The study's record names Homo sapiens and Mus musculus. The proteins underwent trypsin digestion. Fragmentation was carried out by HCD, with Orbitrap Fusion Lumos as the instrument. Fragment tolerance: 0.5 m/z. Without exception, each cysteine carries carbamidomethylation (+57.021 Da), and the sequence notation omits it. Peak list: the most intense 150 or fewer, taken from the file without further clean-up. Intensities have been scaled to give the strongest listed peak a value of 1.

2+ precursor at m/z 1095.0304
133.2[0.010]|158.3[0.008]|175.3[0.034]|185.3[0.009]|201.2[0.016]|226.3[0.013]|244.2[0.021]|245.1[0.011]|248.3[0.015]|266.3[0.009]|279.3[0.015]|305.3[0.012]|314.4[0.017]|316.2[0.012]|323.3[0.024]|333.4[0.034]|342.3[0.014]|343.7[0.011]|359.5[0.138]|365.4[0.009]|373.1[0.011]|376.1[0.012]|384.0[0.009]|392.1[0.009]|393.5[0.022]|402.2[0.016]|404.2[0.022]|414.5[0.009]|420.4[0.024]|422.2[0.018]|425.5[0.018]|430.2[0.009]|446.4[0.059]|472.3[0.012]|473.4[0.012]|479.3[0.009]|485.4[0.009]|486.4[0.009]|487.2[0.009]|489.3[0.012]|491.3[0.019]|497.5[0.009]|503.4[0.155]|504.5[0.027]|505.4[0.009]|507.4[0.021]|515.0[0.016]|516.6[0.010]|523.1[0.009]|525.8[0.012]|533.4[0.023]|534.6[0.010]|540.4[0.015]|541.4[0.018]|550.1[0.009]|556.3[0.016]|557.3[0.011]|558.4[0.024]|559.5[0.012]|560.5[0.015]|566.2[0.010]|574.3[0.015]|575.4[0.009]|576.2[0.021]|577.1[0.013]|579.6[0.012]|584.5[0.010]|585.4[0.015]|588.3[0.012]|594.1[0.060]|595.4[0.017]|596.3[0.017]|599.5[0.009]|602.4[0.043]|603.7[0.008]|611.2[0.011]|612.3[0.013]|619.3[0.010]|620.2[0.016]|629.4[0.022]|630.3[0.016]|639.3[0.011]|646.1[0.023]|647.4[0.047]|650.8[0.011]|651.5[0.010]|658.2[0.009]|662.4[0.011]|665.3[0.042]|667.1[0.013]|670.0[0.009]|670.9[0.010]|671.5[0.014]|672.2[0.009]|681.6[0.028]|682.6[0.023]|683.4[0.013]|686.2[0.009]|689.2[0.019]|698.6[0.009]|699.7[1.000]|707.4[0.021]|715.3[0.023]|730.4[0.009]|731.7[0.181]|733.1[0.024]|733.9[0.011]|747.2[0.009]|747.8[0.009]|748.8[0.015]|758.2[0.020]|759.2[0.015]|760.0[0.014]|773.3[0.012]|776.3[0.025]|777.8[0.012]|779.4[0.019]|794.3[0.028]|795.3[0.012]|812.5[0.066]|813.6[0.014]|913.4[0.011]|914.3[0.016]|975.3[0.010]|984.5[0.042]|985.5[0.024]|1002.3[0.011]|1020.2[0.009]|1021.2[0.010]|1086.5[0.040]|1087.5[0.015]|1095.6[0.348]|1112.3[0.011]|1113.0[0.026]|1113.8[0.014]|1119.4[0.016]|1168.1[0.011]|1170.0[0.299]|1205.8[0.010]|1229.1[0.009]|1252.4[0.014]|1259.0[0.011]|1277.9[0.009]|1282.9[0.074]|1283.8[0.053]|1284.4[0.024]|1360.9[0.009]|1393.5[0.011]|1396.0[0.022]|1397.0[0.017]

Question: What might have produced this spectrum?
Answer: SSSCGDAELLGQATLPVGSPSR
Assignment confidence: almost certain, 99%

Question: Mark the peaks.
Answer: 359.5: y3 | 404.2: b4-H2O | 446.4: y4 | 503.4: y5 | 504.5: y5+i | 576.2: b6-H2O | 602.4: y6 | 647.4: b7-H2O | 665.3: b7 | 681.6: y7-H2O | 699.7: y7 | 776.3: b8-H2O | 794.3: b8 | 795.3: b8+i | 812.5: y8 | 813.6: y8+i | 1170.0: y12 | 1282.9: y13 | 1283.8: y13+i | 1396.0: y14 | 1397.0: y14+i

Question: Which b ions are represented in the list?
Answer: b7 and b8.

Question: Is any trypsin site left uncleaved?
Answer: Missed sites: 0.